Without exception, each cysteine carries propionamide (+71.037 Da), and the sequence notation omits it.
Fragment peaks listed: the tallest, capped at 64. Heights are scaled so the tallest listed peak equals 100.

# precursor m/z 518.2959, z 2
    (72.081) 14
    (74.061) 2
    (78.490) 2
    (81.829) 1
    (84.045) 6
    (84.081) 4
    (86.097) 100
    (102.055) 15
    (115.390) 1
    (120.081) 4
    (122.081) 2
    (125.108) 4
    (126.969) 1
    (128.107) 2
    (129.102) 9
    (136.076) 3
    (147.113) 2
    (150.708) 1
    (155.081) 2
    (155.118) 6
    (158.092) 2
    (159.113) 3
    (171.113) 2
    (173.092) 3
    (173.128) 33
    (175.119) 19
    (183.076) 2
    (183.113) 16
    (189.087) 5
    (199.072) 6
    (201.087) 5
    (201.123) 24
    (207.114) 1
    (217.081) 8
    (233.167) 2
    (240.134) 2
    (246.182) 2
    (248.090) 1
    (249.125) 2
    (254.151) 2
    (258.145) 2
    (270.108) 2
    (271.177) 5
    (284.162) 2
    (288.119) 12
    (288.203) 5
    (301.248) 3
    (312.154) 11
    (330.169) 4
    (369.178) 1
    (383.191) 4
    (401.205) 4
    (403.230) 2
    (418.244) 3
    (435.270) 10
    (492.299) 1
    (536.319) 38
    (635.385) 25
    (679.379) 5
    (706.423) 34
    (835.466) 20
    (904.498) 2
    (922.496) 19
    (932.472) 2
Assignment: LSEAVTFLR
Conf.: confident
Lower-ranked matches: none in contention
PTMs: none
Elemental formula: C47H78N12O14
Protein: Uncharacterized protein (PANT1444_LOCUS19508, A0A7S0I1W4)
Residues: 428-436
Measured neutral mass: 1034.577 Da
Residues whose order the peaks leave open: none
Assigned peaks: 86.10 -> imm L/I | 536.32 -> y4 | 706.42 -> y6 | 173.13 -> a2 | 635.39 -> y5 | 201.12 -> b2 | 835.47 -> y7 | 922.50 -> y8 | 175.12 -> y1 | 183.11 -> b2-H2O | 102.06 -> imm E | 72.08 -> imm V | 288.12 -> internal SEA | 312.15 -> b3-H2O | 435.27 -> y3 | 217.08 -> internal SE | 199.07 -> internal SE-H2O | 84.05 -> imm E-H2O | 288.20 -> y2 | 201.09 -> internal EA | 189.09 -> internal SE-CO | 271.18 -> y2-NH3 | 401.21 -> b4 | 330.17 -> b3 | 120.08 -> imm F | 383.19 -> b4-H2O | 173.09 -> internal EA-CO | 158.09 -> y1-NH3 | 270.11 -> internal SEA-H2O | 249.13 -> internal TF | 74.06 -> imm T | 183.08 -> internal EA-H2O | 171.11 -> internal AV

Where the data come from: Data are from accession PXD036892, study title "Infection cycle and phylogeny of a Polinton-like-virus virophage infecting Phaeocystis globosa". Sample details: method: Q Exactive HF. Protease for the digest: trypsin. Fragment ions were generated by HCD.